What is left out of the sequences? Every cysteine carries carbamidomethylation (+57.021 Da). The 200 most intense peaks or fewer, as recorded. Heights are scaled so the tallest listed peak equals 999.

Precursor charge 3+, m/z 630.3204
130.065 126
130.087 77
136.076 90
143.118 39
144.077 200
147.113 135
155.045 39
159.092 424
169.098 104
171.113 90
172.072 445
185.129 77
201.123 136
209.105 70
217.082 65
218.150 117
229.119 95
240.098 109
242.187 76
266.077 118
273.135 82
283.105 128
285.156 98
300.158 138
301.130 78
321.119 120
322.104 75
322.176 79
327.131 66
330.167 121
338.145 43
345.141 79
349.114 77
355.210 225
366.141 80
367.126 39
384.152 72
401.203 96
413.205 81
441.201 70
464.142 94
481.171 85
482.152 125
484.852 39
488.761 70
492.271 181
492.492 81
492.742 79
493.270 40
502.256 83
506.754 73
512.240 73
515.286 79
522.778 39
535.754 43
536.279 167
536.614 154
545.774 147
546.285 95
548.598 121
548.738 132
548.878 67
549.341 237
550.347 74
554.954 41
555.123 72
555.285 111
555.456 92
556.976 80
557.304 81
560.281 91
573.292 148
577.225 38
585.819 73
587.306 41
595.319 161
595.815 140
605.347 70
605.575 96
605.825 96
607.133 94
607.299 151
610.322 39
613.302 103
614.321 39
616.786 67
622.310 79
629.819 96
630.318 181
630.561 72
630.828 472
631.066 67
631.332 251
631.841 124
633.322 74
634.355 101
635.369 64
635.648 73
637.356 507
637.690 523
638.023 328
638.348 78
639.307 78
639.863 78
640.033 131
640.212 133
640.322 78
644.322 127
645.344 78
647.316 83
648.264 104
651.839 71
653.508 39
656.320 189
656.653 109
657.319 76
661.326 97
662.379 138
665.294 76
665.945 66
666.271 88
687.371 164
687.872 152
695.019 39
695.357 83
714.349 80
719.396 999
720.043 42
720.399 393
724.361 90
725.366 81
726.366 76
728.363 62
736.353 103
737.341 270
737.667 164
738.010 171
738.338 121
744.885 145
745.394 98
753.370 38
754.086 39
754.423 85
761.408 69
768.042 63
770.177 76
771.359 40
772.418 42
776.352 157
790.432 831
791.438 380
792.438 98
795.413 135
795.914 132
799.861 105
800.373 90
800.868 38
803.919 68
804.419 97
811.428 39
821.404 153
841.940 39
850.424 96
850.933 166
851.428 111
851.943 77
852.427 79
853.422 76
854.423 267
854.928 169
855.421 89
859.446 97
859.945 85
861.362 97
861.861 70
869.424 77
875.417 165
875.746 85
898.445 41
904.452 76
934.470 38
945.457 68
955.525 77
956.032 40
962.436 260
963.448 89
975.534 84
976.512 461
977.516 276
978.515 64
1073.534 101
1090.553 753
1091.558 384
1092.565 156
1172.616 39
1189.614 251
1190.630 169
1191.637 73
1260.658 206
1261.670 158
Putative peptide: [+43.0058]-QQTDIAVNWAGGLHHAK
Posterior probability: 99%
Other candidates: -
Modified residues: carbamylation on the N-terminus
Calculated monoisotopic mass: 1887.9340 Da
Precursor mass error: +2.8 ppm
Backbone bonds with an ion: 16 of 16
Protein match: Histone deacetylase 1 (HDAC1, Q13547)
Organism: Homo sapiens
Observed mass: 1887.939 Da
Stretches of unproven order: none
Fragment matches: y1+ (147.113), y2+ (218.150), y3+ (355.210), y4+ (492.271), y5+ (605.347), y6+ (662.379), y7+ (719.396), y8+ (790.432), y9+ (976.512), y9++ (488.761), y10+ (1090.553), y10++ (545.774), y11+ (1189.614), y11++ (595.319), y12+ (1260.658), y13++ (687.371), y14++ (744.885), y15++ (795.413), y16++ (859.446), b1+ (172.072), y1-NH3+ (130.087), y2-NH3+ (201.123), y6-NH3+ (645.344), y10-NH3+ (1073.534), y12-NH3++ (622.310), y16-H2O++ (850.424), y16-NH3++ (850.933), b2-NH3+ (283.105), b3-NH3+ (384.152), a1+ (144.077), parent+++ (630.318), internal AV-CO (143.118), internal AV (171.113), internal IA (185.129), internal HA (209.105), internal TD (217.082), internal DI (229.119), internal NW-CO (273.135), internal AVN (285.156), internal DIA (300.158), internal NW (301.130), internal QTD-H2O (327.131), internal TDI (330.167), internal QTD (345.141), internal TDIA (401.203), imm. W (159.092), y4+ 13C (493.270), y13++ 13C (687.872), y7+ 13C (720.399), y8+ 13C (791.438), y8+ 13C2 (792.438), y15++ 13C (795.914), y16-NH3++ 13C (851.428), y16++ 13C (859.945), y9+ 13C (977.516), y9+ 13C2 (978.515), y10+ 13C (1091.558), y10+ 13C2 (1092.565), y12+ 13C (1261.670)

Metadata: The sample was obtained from Homo sapiens. Recorded for this sample: strain: U2OS; treatment: untreated; time: 0 h; extract: His10-SUMO-2 conjugate purification (denaturing). The digesting enzyme was trypsin. For these spectra the fragmentation method was HCD.